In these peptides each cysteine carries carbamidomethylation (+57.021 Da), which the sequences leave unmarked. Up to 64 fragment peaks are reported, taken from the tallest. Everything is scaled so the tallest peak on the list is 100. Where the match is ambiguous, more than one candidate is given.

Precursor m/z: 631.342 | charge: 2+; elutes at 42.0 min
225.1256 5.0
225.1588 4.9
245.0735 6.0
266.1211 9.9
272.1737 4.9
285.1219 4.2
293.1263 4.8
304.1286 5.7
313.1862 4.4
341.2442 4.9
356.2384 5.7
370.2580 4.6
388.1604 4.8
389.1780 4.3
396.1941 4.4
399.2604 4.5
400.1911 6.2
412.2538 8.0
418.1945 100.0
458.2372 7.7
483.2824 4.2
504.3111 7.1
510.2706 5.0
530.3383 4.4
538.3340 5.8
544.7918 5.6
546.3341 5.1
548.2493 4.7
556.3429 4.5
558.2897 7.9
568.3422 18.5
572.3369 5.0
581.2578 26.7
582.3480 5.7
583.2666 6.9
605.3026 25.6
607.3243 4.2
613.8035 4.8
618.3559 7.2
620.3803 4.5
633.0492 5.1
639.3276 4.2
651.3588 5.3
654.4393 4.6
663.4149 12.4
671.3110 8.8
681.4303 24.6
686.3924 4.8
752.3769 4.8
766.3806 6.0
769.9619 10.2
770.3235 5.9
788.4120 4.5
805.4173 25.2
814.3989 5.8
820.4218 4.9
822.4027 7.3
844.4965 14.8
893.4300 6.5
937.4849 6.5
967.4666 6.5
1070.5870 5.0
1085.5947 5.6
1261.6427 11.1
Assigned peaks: internal AQI 313.1862, internal LVAQ 412.2538, y5 418.1945, b6 568.3422, y6 581.2578, b7-H2O 663.4149, b7 681.4303, y8 822.4027, b8 844.4965, y9 893.4300, b11 1085.5947
Assignment: GVLVAQIYPGSSA
Confidence in the match: firm, 99%
Next best: none
Modifications: none; Molecular formula: C57H92N14O18; Calculated mass: 1260.6714 Da; Cleavages seen: 6 of 12; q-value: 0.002; Protein match: DegP/HtrA-family serine protease (CCNA_01341, A0A0H3C696); Location: 299-311; Taxon: Caulobacter vibrioides; Precursor neutral mass: 1260.669 Da; Peptide ends: one end was not made by the enzyme; Order taken from the database: G1-V4, P9-S11, S12-A13

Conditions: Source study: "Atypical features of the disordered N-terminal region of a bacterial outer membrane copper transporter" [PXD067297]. Biological source: Caulobacter vibrioides NA1000. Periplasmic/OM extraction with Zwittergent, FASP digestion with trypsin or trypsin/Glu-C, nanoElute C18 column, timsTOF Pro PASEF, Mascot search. Conditions of this sample: strain: NA1000; medium: PYE. Protein cleavage by trypsin. Acquisition was done on timsTOF Pro.